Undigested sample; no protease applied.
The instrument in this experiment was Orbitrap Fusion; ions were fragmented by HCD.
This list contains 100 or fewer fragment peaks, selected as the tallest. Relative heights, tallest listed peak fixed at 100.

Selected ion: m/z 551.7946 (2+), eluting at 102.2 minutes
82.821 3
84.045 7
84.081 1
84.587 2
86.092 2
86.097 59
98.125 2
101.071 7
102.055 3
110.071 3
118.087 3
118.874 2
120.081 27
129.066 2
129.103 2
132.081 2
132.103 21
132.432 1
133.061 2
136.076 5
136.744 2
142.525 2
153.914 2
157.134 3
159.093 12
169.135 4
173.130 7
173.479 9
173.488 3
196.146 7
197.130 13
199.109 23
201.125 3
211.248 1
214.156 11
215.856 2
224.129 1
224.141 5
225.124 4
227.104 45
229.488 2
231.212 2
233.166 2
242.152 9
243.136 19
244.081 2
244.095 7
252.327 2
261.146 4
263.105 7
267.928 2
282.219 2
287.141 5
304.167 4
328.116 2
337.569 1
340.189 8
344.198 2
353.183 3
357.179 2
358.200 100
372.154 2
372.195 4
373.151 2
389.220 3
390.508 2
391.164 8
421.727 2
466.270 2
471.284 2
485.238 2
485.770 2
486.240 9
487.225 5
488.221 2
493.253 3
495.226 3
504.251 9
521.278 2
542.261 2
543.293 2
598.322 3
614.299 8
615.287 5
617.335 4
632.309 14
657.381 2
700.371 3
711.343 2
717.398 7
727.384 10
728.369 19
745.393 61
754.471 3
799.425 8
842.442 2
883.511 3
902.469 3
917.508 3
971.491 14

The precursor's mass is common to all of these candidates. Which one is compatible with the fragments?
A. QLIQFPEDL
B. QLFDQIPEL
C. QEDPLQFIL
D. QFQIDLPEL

Select B (QLFDQIPEL). Ion types: b and y; matched: 3 for A, 11 for B, 3 for C and 8 for D.

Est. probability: 99%
Marked peaks: 84.05 E-H2O immonium; 86.10 L/I immonium; 101.07 a(1); 102.06 E immonium; 120.08 F immonium; 132.10 y(1); 199.11 internal PE-CO; 214.16 a(2); 224.14 b(2)-H2O; 225.12 b(2)-NH3; 227.10 internal PE; 242.15 b(2); 243.14 y(2)-H2O; 244.10 internal DQ; 261.15 y(2); 263.11 internal FD; 340.19 y(3)-H2O; 357.18 internal DQI; 358.20 y(3); 372.20 b(3)-NH3; 389.22 b(3); 391.16 internal FDQ; 471.28 y(4); 486.24 b(4)-H2O; 487.23 b(4)-NH3; 504.25 b(4); 614.30 b(5)-H2O; 615.29 b(5)-NH3; 632.31 b(5); 717.40 a(6); 727.38 b(6)-H2O; 728.37 b(6)-NH3; 745.39 b(6); 842.44 b(7); 971.49 b(8)